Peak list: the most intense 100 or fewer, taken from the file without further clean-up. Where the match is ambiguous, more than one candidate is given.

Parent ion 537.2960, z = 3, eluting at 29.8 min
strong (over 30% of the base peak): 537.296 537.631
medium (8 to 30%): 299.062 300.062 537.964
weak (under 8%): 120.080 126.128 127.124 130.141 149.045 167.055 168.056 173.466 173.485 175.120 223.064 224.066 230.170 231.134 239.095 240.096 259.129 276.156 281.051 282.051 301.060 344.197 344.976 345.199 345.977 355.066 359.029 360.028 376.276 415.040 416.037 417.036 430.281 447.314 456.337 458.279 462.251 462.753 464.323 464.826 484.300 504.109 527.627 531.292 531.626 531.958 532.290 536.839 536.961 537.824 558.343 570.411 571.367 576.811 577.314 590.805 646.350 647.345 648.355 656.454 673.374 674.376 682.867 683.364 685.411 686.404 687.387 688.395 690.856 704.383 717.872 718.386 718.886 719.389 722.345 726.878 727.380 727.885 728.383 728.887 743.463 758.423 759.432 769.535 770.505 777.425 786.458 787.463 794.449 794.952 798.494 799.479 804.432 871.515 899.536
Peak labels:
y1	175.120
y9^2+	462.251
y11^2+	590.805
y12^2+	647.345
b2	430.281
b3	558.343
b4	687.387
b5	758.423
b6	871.515
y7-NH3	722.345
parent-H2O^3+	531.292
parent^3+	537.296
intact tag	230.170
tag reporter	126.128
tag reporter	127.124
tag reporter	130.141
y9^2+ 13C	462.753
parent-H2O^3+ 13C	531.626
parent-H2O^3+ 13C2	531.958
parent-H2O^3+ 13C3	532.290
parent^3+ 13C	537.631
parent^3+ 13C2	537.964
b4 13C	688.395
b5 13C	759.432
Peptide candidates:
1) [TMT6plex]-SLQEALASELAAR, carrying a sodium ion in place of a proton (+21.982 Da) at an undetermined site	90%
Source protein: ATP synthase gamma chain, chloroplastic (ATPC, P12113); Protein positions: 300-312

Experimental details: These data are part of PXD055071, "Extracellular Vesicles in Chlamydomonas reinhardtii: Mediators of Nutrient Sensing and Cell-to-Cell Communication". Derived from Chlamydomonas reinhardtii. Sample details: material: extracellular vesicles from culture medium. The protease used was trypsin. Acquisition details: instrument Orbitrap Fusion, fragmentation HCD.